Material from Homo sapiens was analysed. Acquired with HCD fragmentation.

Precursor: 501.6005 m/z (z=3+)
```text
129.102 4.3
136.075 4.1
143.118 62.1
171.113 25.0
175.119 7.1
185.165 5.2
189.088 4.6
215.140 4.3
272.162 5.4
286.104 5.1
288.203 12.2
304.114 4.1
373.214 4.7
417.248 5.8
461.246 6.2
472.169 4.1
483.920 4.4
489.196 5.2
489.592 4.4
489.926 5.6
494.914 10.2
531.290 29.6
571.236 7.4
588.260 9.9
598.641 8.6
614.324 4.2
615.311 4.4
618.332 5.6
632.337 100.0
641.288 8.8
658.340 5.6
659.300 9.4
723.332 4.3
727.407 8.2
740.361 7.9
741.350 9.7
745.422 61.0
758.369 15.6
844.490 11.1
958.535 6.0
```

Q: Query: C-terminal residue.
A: Arginine, i.e. R.

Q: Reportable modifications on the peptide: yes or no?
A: No.

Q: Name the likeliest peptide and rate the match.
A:
1. GITSDANVLTNELR 99%

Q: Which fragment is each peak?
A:
y1 175.119
y2 288.203
y3 417.248
y4 531.290
y5 632.337
y6 745.422
y6^2+ 373.214
y7 844.490
y8 958.535
b2 171.113
b3 272.162
b7 659.300
b8 758.369
y5-H2O 614.324
y5-NH3 615.311
y6-H2O 727.407
b7-H2O 641.288
b8-H2O 740.361
b8-NH3 741.350
a2 143.118
int(TS) 189.088
int(IT) 215.140
int(TSD-H2O) 286.104
int(TSD) 304.114

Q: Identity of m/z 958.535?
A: mz=958.535; ion=y8; description=the last 8 residues (NVLTNELR), charge 1+

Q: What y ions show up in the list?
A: y1, y2, y3, y4, y5, y6, y7 and y8.